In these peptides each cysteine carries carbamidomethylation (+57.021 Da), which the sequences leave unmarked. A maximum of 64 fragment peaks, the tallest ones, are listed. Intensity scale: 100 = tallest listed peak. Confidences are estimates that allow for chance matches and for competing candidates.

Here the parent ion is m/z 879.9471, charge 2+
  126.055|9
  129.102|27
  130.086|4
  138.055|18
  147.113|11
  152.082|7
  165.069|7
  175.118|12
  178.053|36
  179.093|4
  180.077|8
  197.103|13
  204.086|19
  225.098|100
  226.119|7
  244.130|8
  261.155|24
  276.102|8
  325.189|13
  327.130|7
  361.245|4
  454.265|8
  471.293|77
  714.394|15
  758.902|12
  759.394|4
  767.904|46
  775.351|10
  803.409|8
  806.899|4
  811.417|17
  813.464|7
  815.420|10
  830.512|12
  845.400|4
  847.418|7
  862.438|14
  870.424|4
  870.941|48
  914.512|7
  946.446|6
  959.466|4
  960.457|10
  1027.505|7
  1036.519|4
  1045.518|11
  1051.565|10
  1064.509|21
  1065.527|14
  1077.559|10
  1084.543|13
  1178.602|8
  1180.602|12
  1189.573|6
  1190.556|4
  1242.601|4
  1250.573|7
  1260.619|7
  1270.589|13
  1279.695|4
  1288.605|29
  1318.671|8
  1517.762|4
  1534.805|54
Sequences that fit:
1. HSPGTVEHTVGWPLNK (confidence 0.99)
Formula: C79H119N23O23; Calculated mass: 1757.8849 Da; Error: -3.0 ppm; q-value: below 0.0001; Residues the ladder does not order: P3-T5, G11-W12, P13-L14
Labelled peaks: 129.102 is y1-H2O; 130.086 is y1-NH3; 147.113 is y1; 197.103 is a2; 225.098 is b2; 244.130 is y2-NH3; 261.155 is y2; 325.189 is int PLN; 454.265 is y4-NH3; 471.293 is y4; 714.394 is y6; 758.902 is y14-H2O++; 759.394 is y14-NH3++; 767.904 is y14++; 806.899 is b15++; 811.417 is y15++; 813.464 is y7; 845.400 is b8; 870.941 is p-H2O++; 914.512 is y8; 946.446 is b9; 1027.505 is b10-H2O; 1045.518 is b10; 1051.565 is y9; 1180.602 is y10; 1260.619 is a12; 1270.589 is b12-H2O; 1279.695 is y11; 1288.605 is b12; 1517.762 is y14-NH3; 1534.805 is y14

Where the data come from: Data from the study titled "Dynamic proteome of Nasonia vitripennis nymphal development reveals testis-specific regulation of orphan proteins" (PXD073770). The origin of the sample is Nasonia vitripennis. The protease used was trypsin. Instrument for these spectra: Q Exactive HF.